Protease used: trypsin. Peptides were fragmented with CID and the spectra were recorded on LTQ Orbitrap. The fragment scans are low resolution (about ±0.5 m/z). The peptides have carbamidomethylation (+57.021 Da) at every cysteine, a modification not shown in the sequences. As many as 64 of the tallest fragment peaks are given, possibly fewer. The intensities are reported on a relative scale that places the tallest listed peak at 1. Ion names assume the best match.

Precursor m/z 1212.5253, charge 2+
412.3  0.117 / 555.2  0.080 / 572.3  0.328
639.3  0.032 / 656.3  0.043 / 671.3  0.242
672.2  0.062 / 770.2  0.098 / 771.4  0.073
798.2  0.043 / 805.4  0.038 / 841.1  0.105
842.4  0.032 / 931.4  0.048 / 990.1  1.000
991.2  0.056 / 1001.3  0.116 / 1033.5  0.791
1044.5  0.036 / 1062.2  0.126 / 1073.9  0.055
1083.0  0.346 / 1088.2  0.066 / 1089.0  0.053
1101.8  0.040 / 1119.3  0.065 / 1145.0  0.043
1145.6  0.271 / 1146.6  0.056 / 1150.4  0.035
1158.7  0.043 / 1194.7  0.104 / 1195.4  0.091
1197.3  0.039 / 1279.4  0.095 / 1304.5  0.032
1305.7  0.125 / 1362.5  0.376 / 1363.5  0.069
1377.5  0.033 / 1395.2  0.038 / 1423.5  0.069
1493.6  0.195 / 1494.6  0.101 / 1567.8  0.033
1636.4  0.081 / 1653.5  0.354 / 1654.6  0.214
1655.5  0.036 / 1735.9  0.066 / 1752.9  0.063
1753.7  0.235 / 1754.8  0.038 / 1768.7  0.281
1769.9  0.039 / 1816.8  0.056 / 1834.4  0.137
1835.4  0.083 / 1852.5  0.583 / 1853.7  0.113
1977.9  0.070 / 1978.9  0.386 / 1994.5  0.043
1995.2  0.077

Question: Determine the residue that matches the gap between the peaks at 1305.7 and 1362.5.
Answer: The observed gap, 56.8, agrees with the residue mass of glycine (G), 57.0.

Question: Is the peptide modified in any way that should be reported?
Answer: No modification to report.

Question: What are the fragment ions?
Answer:
y18++	990.1
y19++	1033.5
b17	1852.5
y18	1978.9
y13	1362.5
y15	1653.5
y20++	1083.0
y5	572.3
y16	1768.7
y11	1145.6
y6	671.3
b16	1753.7
y14	1493.6
b9	1062.2
y12	1305.7
y4	412.3
y9	1001.3
b17 isotope	1853.7
y14 isotope	1494.6
y7	770.2
b11	1279.4
b15-H2O or y15-NH3	1636.4
y5-NH3	555.2
b13	1423.5
y13 isotope	1363.5
b10	1119.3
y6 isotope	672.2
y11 isotope	1146.6
b8	931.4
b6	656.3
b16 isotope	1754.8
b9-H2O	1044.5
b6-NH3	639.3

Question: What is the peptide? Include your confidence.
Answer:
  MQVSPLDCMGCGSCAVVCPAPK, 99%

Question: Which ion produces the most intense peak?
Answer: m/z 990.1 is labelled y18++, which refers to the last 18 residues (PLDCMGCGSCAVVCPAPK), charge 2+.

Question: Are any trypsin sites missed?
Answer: No, none.

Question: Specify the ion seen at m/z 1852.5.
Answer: The signal at m/z 1852.5 is annotated b17: the first 17 residues (MQVSPLDCMGCGSCAVV), charge 1+.